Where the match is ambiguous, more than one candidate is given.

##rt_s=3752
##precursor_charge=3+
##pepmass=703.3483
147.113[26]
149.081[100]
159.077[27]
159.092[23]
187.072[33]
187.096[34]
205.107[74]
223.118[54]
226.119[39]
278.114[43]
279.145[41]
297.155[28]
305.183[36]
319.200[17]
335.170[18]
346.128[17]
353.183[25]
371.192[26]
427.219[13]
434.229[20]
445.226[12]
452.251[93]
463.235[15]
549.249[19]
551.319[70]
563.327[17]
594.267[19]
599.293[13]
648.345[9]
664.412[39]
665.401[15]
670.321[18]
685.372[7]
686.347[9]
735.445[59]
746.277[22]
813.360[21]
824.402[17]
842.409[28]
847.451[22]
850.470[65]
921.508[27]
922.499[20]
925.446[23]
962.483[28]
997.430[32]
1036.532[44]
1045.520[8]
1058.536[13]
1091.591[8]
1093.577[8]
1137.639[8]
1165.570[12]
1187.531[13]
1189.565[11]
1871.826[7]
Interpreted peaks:
ion	m/z
y1	147.113
GT internal	159.077
DA internal	187.072
b2	278.114
y3	305.183
ADAL internal	371.192
y4	452.251
b9-H2O++	463.235
y5	551.319
b11++	594.267
b5	599.293
y6	664.412
b6	670.321
y7	735.445
b8-H2O	824.402
b8	842.409
y8	850.470
y9	921.508
b9-H2O	925.446
y10	1036.532
y11	1165.570
b11	1187.531
Proposed peptide: YNLAHATATEDADALVFGTK
Estimated probability: 99%
Elemental formula: C93H142N24O32 | Precursor mass error: +0.4 ppm | Bonds covered: 14 of 19 | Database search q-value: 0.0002 | Protein's organism: Plasmodium falciparum | Precursor neutral mass: 2107.023 Da

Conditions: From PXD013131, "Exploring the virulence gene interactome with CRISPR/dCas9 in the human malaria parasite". Organism: Plasmodium falciparum 3D7. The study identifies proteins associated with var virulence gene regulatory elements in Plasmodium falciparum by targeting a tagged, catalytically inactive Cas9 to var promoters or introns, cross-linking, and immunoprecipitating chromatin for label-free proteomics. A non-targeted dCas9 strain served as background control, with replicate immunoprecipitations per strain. Experimental condition: strain: 3D7. The digesting enzyme was trypsin. MS2 spectra: HCD, acquired on Q Exactive HF-X.